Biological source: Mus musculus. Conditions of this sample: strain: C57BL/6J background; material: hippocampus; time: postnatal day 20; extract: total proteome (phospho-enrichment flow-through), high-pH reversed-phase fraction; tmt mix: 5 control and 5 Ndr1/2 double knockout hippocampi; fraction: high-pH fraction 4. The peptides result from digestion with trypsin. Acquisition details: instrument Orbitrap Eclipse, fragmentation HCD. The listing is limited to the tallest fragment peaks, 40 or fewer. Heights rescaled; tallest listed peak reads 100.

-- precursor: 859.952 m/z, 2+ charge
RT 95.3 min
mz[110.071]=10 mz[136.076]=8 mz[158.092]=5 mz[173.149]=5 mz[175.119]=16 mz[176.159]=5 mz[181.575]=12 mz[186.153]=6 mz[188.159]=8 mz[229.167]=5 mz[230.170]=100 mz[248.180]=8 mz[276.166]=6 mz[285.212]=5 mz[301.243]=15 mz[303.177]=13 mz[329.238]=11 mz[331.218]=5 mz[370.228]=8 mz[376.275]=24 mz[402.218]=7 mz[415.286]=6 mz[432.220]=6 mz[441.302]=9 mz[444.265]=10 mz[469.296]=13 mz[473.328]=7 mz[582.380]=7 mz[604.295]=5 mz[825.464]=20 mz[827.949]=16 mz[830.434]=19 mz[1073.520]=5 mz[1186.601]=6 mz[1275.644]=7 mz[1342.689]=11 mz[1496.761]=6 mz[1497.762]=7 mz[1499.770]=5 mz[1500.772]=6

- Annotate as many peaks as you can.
  230.170: cleaved tag
825.464: b(6)-CH4SO
830.434: y(7)
827.949: parent-CH4SO²⁺
175.119: y(1)
303.177: y(2)
469.296: b(3)-CH4SO
1342.689: y(12)
370.228: b(2)-CH4SO
582.380: b(4)-CH4SO
432.220: y(3)
1186.601: y(10)
1073.520: y(9)
158.092: y(1)-NH3

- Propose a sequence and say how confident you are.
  {"[+229.1629]-M[+15.9949]GVIQDVLGEEQR": "99%"}

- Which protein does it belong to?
  Rho GTPase-activating protein 35 (Arhgap35, Q91YM2), residues 517 to 529.

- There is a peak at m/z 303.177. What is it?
  m/z 303.177 corresponds to y(2), i.e. the last 2 residues (QR), charge 1+.